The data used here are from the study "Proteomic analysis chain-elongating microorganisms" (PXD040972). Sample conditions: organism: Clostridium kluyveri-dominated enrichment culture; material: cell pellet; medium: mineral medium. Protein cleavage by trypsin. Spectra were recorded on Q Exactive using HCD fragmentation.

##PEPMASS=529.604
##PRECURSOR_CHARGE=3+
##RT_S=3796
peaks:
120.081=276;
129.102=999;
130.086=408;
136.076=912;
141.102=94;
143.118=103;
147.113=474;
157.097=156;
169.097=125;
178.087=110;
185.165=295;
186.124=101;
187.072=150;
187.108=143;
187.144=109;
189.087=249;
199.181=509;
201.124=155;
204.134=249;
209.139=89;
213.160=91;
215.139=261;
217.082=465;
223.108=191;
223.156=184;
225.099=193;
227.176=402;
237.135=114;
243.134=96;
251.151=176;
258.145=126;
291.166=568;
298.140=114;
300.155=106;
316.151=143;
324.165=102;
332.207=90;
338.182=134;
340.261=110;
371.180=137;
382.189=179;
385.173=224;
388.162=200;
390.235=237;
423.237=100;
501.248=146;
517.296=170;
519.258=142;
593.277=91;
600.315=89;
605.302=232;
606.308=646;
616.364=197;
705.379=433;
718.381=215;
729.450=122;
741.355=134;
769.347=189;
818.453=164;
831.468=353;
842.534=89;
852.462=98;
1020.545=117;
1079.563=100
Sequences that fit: {"YSHIMHLVSEVSGK": "99%"}
Chemical formula: C70H111N19O21S; Calculated monoisotopic mass: 1585.7923 Da; Bond coverage: 9 of 13; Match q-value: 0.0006; Precursor neutral mass: 1585.790 Da; Residues the ladder does not order: Y1-H3, M5-H6, S9-E10
Fragment annotation:
| m/z | ion |
|---|---|
| 129.102 | y1-H2O |
| 136.076 | imm. Y |
| 606.308 | y6 |
| 291.166 | y3 |
| 147.113 | y1 |
| 705.379 | y7 |
| 130.086 | y1-NH3 |
| 204.134 | y2 |
| 390.235 | y4 |
| 385.173 | b6++ |
| 388.162 | b3 |
| 223.108 | a2 |
| 769.347 | b6 |
| 382.189 | int HIM |
| 818.453 | y8 |
| 501.248 | b4 |
| 316.151 | int VSE |
| 187.108 | y2-NH3 |
| 741.355 | a6 |
| 338.182 | int SHI |
| 298.140 | int VSE-H2O |
| 186.124 | y2-H2O |